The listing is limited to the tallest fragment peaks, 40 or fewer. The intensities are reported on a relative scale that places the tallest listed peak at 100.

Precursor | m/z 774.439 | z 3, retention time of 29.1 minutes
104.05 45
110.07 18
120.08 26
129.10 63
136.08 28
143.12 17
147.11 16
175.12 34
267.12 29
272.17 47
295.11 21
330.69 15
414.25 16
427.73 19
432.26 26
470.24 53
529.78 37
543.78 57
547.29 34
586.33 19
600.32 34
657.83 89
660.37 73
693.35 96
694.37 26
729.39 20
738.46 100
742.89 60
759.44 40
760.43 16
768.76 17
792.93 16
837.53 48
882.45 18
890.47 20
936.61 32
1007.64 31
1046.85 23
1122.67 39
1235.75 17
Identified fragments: 147.11 -> y1+; 738.46 -> y6+; 837.53 -> y7+; 936.61 -> y8+; 1007.64 -> y9+; 1122.67 -> y10+; 1235.75 -> y11+; 882.45 -> b7+; 470.24 -> b8++; 543.78 -> b9++; 600.32 -> b10++; 657.83 -> b11++; 693.35 -> b12++; 742.89 -> b13++; 129.10 -> y1-H2O+; 768.76 -> prec-NH3+++; 110.07 -> Imm-H; 120.08 -> Imm-F
Putative peptide: AEFLRQHGFIDAVVPRPQLK (prob. 0.90)
Modifications: none
Theoretical neutral mass: 2320.2804 Da
Intensity explained: 57%
Bonds covered: 9 of 19
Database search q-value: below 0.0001
From protein: Acetyl-coenzyme A carboxylase carboxyl transferase subunit beta (accD, A0A1M6K740)
Measured neutral mass: 2320.295 Da

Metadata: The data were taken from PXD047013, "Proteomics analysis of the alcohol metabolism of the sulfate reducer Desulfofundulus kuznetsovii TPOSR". The biological source of the sample is Desulfofundulus sp. TPOSR. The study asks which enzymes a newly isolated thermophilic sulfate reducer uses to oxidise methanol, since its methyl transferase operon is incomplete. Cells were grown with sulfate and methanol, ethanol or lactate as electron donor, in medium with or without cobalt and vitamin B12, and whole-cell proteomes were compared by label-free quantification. Experimental condition: strain: TPOSR (DSM 110707); genome: GCF_011393055.1; material: cells; treatment: lactate (20 mM) as electron donor; time: mid-exponential phase. Proteolysis was carried out with trypsin. MS/MS on Orbitrap Exploris 480, fragmentation by HCD.